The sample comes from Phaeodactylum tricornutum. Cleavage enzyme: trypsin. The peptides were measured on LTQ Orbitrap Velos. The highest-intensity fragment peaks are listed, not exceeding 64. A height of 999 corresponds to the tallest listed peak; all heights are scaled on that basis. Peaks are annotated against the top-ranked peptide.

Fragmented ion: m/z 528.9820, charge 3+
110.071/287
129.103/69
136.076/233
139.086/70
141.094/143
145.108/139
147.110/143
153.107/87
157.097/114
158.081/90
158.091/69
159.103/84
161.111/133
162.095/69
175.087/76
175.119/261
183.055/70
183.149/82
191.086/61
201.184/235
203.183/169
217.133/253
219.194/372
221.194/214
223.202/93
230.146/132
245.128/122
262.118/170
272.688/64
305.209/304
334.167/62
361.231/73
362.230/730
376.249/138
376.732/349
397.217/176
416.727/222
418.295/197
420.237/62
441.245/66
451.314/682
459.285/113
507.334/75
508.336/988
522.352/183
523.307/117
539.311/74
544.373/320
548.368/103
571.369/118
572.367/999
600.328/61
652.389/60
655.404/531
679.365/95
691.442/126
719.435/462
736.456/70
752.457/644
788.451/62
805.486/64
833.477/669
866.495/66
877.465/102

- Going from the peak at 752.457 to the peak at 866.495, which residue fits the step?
  For a gap of 114.038, the match is asparagine (N), with residue mass 114.043.

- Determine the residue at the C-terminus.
  K = lysine.

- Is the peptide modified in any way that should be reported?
  Yes. The peptide carries the following: an iTRAQ 8-plex tag on the N-terminus and an iTRAQ 8-plex tag on K9.

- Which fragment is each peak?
  PF-CO internal 217.133; PF internal 245.128; FN internal 262.118; tag ion 305.209; b1 362.230; y4^2 376.732; y1 451.314; b2 459.285; y2 508.336; p-NH3^3 523.307; a3 544.373; b3 572.367; y3 655.404; a4 691.442; b4 719.435; y4 752.457; a5 805.486; b5 833.477; y5 866.495

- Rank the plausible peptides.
  1. [+304.2054]-GPIFNPFGK[+304.2054]	99%

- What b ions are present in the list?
  b1, b2, b3, b4 and b5.

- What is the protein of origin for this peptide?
  Superoxide dismutase copper/zinc binding domain-containing protein (PHATRDRAFT_15852, B7GA12), residues 46 to 54.

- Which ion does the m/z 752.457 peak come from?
  The ion y4 gives the peak at m/z 752.457; it corresponds to the last 4 residues (PFGK), charge 1+.

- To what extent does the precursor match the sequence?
  Using the theoretical m/z of 528.9835, one obtains an error of -2.7 ppm.